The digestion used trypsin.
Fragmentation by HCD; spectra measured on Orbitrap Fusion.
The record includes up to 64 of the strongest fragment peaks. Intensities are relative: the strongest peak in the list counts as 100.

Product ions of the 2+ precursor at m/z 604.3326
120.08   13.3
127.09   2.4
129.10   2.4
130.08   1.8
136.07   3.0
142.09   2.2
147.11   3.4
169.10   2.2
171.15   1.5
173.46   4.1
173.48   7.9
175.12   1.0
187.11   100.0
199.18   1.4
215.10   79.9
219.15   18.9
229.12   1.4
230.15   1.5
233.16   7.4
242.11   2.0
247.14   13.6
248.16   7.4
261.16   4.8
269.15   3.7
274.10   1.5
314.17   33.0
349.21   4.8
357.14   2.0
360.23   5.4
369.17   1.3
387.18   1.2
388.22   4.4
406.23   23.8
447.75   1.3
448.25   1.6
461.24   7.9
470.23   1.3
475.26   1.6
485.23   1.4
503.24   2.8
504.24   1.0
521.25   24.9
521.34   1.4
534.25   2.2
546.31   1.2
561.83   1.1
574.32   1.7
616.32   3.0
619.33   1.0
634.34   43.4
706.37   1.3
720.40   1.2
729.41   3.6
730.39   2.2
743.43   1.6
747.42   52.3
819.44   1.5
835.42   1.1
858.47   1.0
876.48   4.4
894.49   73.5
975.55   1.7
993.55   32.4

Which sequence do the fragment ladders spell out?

A precursor at m/z 604.3326 with charge 2+ means a neutral mass of 1206.651 Da.

Start at 19.018 (water plus a proton) and follow the y series from the C-terminus:
y1 147.11: +128.09 = K
y2 248.16: +101.05 = T
y3 349.21: +101.05 = T
y4 406.23: +57.02 = G
y5 521.25: +115.02 = D
y6 634.34: +113.09 = L/I
y7 747.42: +113.08 = L/I
y8 894.49: +147.07 = F
y9 993.55: +99.06 = V
End of the y ladder to MH+: 214.11 = a gap consistent with D + V

b ions, from the N-terminus, starting at a proton (1.007):
b2 215.10: +214.09 = a gap consistent with D + V
b3 314.17: +99.07 = V
b4 461.24: +147.07 = F
b5 574.32: +113.08 = L/I

Partial sequence: <214.09>VFLLDGTTK. Any L could be I.

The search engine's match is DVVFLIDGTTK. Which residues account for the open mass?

214.09 Da is DV, whose residues add up to 214.095.
The whole peptide comes to 1206.650 Da, against 1206.651 measured.

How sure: almost certain
Assigned peaks: 147.11 y1, 248.16 y2, 349.21 y3, 406.23 y4, 521.25 y5, 634.34 y6, 747.42 y7, 894.49 y8, 447.75 y8^2, 993.55 y9, 215.10 b2, 314.17 b3, 461.24 b4, 574.32 b5, 129.10 y1-18, 130.08 y1-17, 230.15 y2-18, 388.22 y4-18, 503.24 y5-18, 616.32 y6-18, 729.41 y7-18, 730.39 y7-17, 876.48 y8-18, 975.55 y9-18, 187.11 a2, 219.15 int. VF-28, 229.12 int. ID, 233.16 int. FL-28, 247.14 int. VF, 261.16 int. FL, 274.10 int. DGT, 360.23 int. VFL, 387.18 int. IDGT, 120.08 imm F